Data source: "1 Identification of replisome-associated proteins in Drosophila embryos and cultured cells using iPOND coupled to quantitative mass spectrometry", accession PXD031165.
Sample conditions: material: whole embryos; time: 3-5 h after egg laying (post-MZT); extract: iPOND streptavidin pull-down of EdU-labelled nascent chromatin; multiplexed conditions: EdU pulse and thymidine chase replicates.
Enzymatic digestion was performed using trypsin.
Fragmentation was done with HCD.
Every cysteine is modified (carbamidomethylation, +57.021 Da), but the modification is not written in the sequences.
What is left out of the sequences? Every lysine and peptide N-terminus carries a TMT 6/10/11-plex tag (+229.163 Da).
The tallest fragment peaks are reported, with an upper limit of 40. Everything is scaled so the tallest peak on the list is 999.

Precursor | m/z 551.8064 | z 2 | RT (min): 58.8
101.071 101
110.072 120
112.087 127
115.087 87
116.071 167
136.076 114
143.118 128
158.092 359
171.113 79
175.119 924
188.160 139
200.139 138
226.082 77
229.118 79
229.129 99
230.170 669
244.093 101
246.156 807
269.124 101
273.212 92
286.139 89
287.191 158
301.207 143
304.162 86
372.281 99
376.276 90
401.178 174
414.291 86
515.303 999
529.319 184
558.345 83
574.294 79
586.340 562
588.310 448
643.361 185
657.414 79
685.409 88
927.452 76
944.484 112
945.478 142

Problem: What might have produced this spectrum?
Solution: GLDAVNER
Reliability: 0.99

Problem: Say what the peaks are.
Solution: 112.087 = imm. R-NH3 | 143.118 = int AV-CO | 158.092 = y(1)-NH3 | 171.113 = int AV | 175.119 = y(1) | 226.082 = int NE-H2O | 229.118 = int LD | 230.170 = whole tag | 244.093 = int NE | 286.139 = int DAV | 287.191 = b(1) | 304.162 = y(2) | 372.281 = a(2) | 401.178 = y(3)-NH3 | 515.303 = b(3) | 558.345 = a(4) | 586.340 = b(4) | 588.310 = y(5) | 657.414 = a(5) | 685.409 = b(5)

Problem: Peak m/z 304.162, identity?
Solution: m/z 304.162 corresponds to y(2), i.e. the last 2 residues (ER), charge 1+.

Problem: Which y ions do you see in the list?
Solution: y1, y2 and y5.

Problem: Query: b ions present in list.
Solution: b1, b3, b4 and b5.